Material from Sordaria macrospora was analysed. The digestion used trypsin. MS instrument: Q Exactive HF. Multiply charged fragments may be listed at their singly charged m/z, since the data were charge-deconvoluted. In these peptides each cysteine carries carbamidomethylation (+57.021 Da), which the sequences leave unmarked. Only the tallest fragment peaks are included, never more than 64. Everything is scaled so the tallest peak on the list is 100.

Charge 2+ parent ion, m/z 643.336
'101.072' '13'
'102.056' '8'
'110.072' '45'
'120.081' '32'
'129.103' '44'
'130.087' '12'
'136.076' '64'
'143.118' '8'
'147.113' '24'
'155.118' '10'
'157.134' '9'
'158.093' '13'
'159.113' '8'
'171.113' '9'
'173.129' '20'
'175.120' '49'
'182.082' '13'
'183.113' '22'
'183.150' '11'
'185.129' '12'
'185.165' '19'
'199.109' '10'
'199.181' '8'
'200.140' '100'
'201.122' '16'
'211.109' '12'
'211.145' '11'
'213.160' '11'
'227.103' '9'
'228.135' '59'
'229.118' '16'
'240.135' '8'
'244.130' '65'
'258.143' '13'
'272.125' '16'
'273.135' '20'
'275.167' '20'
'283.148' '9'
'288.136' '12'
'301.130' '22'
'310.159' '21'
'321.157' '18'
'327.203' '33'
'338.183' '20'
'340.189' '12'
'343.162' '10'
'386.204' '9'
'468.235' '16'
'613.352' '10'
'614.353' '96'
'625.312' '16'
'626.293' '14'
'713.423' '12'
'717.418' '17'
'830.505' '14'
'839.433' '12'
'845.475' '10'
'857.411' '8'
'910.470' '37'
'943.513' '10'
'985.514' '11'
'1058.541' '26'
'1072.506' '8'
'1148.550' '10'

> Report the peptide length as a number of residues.
It contains 11 residues.

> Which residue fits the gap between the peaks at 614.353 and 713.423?
For a gap of 99.070, the match is valine (V), with residue mass 99.068.

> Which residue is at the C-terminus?
Lysine (K).

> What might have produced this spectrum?
NLDTEVPLEQK [confident]

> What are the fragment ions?
200.14 = a2 | 614.35 = y5 | 228.14 = b2 | 129.10 = y1-H2O | 1058.54 = y9 | 147.11 = y1 | 101.07 = immonium Q | 258.14 = y2-NH3 | 340.19 = int PLE | 211.11 = b2-NH3 | 130.09 = y1-NH3 | 713.42 = y6 | 943.51 = y8 | 343.16 = b3 | 386.20 = y3-H2O | 102.06 = immonium E

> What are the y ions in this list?
y1, y5, y6, y8 and y9.

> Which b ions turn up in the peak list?
b2 and b3.

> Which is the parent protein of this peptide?
General stress protein FMN-binding split barrel domain-containing protein (SMACR_00802, A0A8S8ZZU6), residues 76 to 86.

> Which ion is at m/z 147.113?
mz=147.113; ion=y1; description=the last residue (K), charge 1+